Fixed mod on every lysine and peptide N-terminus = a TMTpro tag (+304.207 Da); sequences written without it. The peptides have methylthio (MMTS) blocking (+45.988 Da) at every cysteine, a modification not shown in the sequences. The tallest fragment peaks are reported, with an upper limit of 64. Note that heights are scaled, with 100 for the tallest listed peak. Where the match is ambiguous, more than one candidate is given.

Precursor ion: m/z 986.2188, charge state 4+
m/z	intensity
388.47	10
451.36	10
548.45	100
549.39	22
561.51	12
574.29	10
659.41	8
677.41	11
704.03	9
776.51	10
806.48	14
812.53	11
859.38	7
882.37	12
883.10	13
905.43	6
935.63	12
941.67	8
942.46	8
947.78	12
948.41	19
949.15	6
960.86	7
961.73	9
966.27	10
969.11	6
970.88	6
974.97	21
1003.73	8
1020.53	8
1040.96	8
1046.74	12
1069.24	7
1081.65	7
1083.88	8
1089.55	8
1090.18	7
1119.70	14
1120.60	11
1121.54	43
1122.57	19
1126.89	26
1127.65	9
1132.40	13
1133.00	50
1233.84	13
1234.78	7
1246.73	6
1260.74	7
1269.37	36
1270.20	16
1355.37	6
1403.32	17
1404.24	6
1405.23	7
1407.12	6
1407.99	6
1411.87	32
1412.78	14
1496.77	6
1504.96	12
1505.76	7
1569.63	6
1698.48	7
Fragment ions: 451.36 y1 +K | 548.45 y2 +P | 677.41 y3 +E | 806.48 y4 +E | 935.63 y5 +E | 905.43 b6 | 1020.53 b7 +D | 812.53 b12++ | 948.41 b15++ +SAL | 1069.24 b17++ +QN | 1119.70 b18++ +T | 1233.84 b20++ +NN | 1269.37 b21++ +A | 659.41 y3-H2O | 561.51 y6++ or b8++ | 1121.54 b8 or y6 | 549.39 y2 iso1
Proposed peptide: LADDADDTPM(ox)EESALQNTNNANGIWEEEPK
Conf.: 90%
Chemical formula: C153[13C]14H259N39[15N]4O64S | Calculated monoisotopic mass: 3940.8406 Da | Bond coverage: 13 of 29 | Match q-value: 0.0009 | Protein's organism: Homo sapiens | Residues whose order the peaks leave open: L1-D6, T8-E12, S13-L15, Q16-N17, N22-W25

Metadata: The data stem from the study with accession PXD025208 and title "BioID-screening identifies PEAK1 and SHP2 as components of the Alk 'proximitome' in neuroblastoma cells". In terms of species, the sample is from Homo sapiens. Streptavidin pull-down of biotinylated proteins, on-bead LysC/trypsin digestion, TMTpro 16-plex labelling, high-pH reversed-phase fractionation into 5 fractions; nanoLC C18 on Orbitrap Fusion Lumos, SPS-MS3 reporter quantitation. Conditions of this sample: strain: neuroblastoma cell line expressing inducible ALK-BirA*; material: cells; extract: streptavidin pull-down of biotinylated proteins. Proteolysis was carried out with trypsin. The fragmentation method was CID, and the measurements were made on Orbitrap Fusion Lumos. Fragment m/z values are accurate only to about 0.5.